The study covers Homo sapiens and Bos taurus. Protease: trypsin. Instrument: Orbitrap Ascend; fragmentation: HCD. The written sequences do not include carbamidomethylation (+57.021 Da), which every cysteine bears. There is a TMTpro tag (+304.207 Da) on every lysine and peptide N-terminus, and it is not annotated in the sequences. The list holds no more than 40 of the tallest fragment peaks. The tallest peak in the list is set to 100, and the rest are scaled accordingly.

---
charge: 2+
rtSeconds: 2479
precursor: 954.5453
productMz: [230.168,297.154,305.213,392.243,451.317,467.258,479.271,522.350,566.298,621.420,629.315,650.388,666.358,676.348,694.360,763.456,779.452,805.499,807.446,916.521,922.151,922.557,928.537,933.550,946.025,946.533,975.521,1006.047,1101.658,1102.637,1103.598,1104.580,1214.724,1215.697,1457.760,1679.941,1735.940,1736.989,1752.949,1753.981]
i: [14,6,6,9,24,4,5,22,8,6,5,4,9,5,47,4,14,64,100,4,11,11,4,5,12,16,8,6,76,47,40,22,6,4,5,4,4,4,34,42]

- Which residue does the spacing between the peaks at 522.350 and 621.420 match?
  Gap 99.070: valine (V), residue mass 99.068.

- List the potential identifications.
  SSSQIPAQPSVAK - very high, 99%

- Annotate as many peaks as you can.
  297.154  internal-PAQ
305.213  cleaved tag
392.243  b1
451.317  y1
479.271  b2
522.350  y2
566.298  b3
621.420  y3
676.348  b4-H2O
694.360  b4
779.452  a5
805.499  y5
807.446  b5
916.521  y6-NH3
933.550  y6
946.025  precursor-NH3 2+
946.533  precursor-NH3 2+ iso1
975.521  b7
1101.658  y8
1103.598  b8
1214.724  y9
1457.760  b12

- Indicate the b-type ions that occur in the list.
  b1, b2, b3, b4, b5, b7, b8 and b12.

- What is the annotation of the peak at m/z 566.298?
  The identity of the m/z 566.298 peak is b3: the first 3 residues (SSS), charge 1+.

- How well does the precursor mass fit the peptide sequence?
  Calc. m/z 954.5559, error -11.1 ppm.